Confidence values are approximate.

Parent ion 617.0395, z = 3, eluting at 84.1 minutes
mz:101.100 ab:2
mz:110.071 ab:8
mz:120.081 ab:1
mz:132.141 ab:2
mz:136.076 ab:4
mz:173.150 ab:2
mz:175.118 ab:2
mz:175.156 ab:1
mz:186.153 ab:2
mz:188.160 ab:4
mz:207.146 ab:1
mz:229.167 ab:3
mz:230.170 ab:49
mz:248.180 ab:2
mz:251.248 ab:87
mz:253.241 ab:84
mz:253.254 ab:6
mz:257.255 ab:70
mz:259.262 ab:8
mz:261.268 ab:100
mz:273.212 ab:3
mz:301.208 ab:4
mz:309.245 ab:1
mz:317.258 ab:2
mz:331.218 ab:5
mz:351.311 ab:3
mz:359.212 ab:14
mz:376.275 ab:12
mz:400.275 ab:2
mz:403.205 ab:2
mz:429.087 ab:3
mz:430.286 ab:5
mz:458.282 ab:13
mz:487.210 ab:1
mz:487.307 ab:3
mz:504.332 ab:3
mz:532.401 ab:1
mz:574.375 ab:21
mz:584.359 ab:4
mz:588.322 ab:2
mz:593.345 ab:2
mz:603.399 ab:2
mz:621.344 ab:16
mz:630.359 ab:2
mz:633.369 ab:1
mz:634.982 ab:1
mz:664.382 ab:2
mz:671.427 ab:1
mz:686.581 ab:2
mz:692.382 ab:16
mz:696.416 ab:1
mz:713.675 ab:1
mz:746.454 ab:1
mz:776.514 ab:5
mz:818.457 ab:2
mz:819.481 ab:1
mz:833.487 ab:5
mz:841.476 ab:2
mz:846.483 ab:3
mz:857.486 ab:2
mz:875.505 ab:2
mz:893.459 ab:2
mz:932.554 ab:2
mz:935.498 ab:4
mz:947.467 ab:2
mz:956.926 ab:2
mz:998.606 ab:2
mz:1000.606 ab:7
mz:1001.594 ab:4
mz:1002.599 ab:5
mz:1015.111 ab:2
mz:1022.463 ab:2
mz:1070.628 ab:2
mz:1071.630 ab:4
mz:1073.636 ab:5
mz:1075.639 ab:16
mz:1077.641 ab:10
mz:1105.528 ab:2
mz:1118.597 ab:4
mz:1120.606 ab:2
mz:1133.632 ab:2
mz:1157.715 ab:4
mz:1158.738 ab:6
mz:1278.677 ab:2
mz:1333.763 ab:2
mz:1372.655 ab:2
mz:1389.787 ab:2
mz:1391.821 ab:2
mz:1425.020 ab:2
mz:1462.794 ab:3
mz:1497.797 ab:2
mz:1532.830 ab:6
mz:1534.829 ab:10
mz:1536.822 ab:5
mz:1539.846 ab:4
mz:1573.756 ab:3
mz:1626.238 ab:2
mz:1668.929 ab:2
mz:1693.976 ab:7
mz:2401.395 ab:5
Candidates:
1. [TMT6plex]-EVYAPEK[TMT6plex]PTK[TMT6plex]: almost certain
Precursor error: +0.1 ppm; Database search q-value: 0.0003; Organism: Mytilus galloprovincialis; Neutral mass: 1848.097 Da; Residues whose order the peaks leave open: P5-K7, P8-T9
Identified fragments:
mz,ion
136.076,imm. Y
230.170,cleaved tag
331.218,a1
359.212,b1
376.275,y1
430.286,a2
458.282,b2
574.375,y3
593.345,a3
621.344,b3
664.382,a4
692.382,b4
696.416,y8^2
1157.715,y6
1391.821,y8

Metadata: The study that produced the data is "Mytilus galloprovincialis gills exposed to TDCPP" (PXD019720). Sample species: Mytilus galloprovincialis. Sample details: run type: fraction series; material: gills; mixed conditions: control, solvent control (acetone) and TDCPP 10 µg/L at 7 and 28 days; extract: high pH reversed-phase peptide fraction; fraction: fraction 5. Protease used: trypsin. Which instrument? LTQ Orbitrap Elite.